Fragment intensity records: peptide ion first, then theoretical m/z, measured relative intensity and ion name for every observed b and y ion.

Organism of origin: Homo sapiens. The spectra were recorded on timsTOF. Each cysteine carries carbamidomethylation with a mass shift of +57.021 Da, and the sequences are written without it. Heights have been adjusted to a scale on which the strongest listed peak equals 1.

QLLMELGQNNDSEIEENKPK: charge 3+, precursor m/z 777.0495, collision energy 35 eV
  355.234: 0.587 b(3)
  493.761: 1.000 y(8)^2
  537.277: 0.798 y(9)^2
  615.346: 0.422 y(5)
  728.401: 0.239 b(6)
  772.863: 0.642 y(13)^2
  801.374: 0.477 y(14)^2
  857.916: 0.385 y(15)^2
  922.437: 0.596 y(16)^2
  987.957: 0.899 y(17)^2
  1044.499: 0.349 y(18)^2
  1073.547: 0.303 y(9)

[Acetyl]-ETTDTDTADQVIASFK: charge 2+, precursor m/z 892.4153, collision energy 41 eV
  381.213: 0.607 y(3)
  452.250: 1.000 y(4)
  489.183: 0.303 b(4)
  565.334: 0.723 y(5)
  590.230: 0.295 b(5)
  664.403: 0.518 y(6)
  705.257: 0.669 b(6)
  792.461: 0.518 y(7)
  806.305: 0.518 b(7)
  907.488: 0.750 y(8)
  978.525: 0.723 y(9)
  1079.573: 0.500 y(10)
  1194.600: 0.518 y(11)
  1219.496: 0.393 b(11)
  1295.648: 0.241 y(12)
  1403.617: 0.991 b(13)
  1410.675: 0.688 y(13)
  1511.722: 0.339 y(14)

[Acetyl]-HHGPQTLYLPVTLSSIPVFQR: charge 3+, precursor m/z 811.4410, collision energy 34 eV
  300.138: 0.229 b(5)^2
  303.178: 0.372 y(2)
  323.687: 0.524 y(5)^2
  350.662: 0.459 b(6)^2
  407.204: 0.459 b(7)^2
  450.246: 0.229 y(3)
  488.735: 0.796 b(8)^2
  545.277: 0.476 b(9)^2
  549.314: 0.506 y(4)
  574.327: 0.143 y(10)^2
  593.804: 0.424 b(10)^2
  599.268: 0.143 b(5)
  643.338: 0.602 b(11)^2
  646.367: 0.810 y(5)
  672.388: 0.571 y(12)^2
  693.862: 0.485 b(12)^2
  700.316: 0.199 b(6)
  728.930: 0.433 y(13)^2
  750.404: 0.576 b(13)^2
  759.451: 0.424 y(6)
  793.920: 0.251 b(14)^2
  810.461: 0.567 y(14)^2
  813.400: 1.000 b(7)
  846.483: 0.169 y(7)
  933.515: 0.468 y(8)
  976.464: 0.225 b(8)
  1046.599: 0.190 y(9)
  1089.548: 0.624 b(9)
  1147.647: 0.199 y(10)
  1246.715: 0.307 y(11)
  1343.768: 0.325 y(12)
  1386.716: 0.125 b(12)